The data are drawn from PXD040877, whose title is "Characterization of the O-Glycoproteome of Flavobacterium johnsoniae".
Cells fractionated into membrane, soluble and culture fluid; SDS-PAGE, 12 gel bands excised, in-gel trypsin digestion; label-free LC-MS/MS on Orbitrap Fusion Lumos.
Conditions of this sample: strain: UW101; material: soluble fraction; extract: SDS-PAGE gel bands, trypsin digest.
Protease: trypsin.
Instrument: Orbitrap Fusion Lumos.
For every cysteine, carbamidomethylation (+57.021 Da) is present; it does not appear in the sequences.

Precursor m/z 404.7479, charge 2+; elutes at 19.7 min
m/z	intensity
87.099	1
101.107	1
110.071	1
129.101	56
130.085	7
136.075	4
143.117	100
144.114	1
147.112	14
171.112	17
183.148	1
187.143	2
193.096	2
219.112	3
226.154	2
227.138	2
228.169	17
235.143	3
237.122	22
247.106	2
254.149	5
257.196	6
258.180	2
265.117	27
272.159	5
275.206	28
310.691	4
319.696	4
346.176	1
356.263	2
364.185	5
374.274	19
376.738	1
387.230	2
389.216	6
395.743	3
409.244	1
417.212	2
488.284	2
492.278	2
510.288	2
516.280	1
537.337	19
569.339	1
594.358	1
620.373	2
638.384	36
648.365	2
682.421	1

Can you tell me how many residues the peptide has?
7 residues.

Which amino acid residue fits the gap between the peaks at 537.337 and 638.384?
The distance between the peaks is 101.047, which fits the residue mass of threonine (T), 101.048.

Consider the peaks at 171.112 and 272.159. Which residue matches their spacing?
The two peaks differ by 101.047; this matches threonine (T), residue mass 101.048.

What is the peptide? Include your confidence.
1. GLTYVKK (prob. 0.99)

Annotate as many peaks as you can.
y1 = 147.112, y2 = 275.206, y3 = 374.274, y4 = 537.337, y5 = 638.384, y5²⁺ = 319.696, b2 = 171.112, b3 = 272.159, y1-H2O = 129.101, y1-NH3 = 130.085, y2-H2O = 257.196, y2-NH3 = 258.180, y3-H2O = 356.263, y5-H2O = 620.373, y5-H2O²⁺ = 310.691, b3-H2O = 254.149, b4-H2O = 417.212, b5-H2O = 516.280, a2 = 143.117, p-H2O²⁺ = 395.743, int(VK) = 228.169, int(TY-CO) = 237.122, int(TY-H2O) = 247.106, int(TY) = 265.117, int(TYV-H2O) = 346.176, int(TYV) = 364.185, int(TYVK) = 492.278, Imm-K = 101.107, Imm-Y = 136.075

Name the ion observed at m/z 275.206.
m/z 275.206 = y2; the last 2 residues (KK), charge 1+.

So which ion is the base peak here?
At m/z 143.117 the ion is a2, which denotes the first 2 residues (GL), charge 1+, minus CO.

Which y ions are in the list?
y1, y2, y3, y4 and y5.

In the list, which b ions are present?
b2 and b3.